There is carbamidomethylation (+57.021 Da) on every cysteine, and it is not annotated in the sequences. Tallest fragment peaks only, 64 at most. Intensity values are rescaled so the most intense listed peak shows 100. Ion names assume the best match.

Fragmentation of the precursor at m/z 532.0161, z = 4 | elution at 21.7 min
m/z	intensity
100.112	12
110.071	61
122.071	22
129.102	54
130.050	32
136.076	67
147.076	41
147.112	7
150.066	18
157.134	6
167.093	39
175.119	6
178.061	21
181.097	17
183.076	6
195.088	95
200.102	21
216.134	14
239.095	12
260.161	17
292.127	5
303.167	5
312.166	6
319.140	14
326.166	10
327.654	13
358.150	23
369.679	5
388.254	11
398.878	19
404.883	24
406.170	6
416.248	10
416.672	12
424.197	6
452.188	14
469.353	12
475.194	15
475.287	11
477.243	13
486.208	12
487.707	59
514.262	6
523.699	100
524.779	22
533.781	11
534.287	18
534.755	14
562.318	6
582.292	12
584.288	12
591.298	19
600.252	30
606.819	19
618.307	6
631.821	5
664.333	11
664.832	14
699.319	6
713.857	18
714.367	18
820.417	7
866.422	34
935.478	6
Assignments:
H immonium: 110.07
y1-NH3: 130.05
Y immonium: 136.08
y1: 147.08
a2: 167.09
b2: 195.09
internal SK: 216.13
y2: 260.16
internal YQ: 292.13
internal SSK: 303.17
b3: 358.15
y3: 388.25
y10+++: 404.88
internal YQN: 406.17
internal SSKL: 416.25
y4: 475.29
b4: 486.21
internal VREE: 514.26
y5: 562.32
b5: 600.25
y10++: 606.82
y11++: 664.33
y11++ 13C: 664.83
b6: 699.32
y14++: 820.42
Ranking:
1) GHYQNVVDVREEHSSKLQ | almost certain, 99%
Modified residues: none
Theoretical neutral mass: 2124.0348 Da
Explained intensity: 45%
Source protein: Semenogelin-2 (SEMG2, Q02383)
Residues: 218-235
Taxon: Homo sapiens

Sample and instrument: The sample was prepared from Homo sapiens. Recorded for this sample: material: platelets; extract: detergent resistant membranes; treatment: activated; method: LC-MS/MS, Q Exactive. Fragmentation was done with HCD.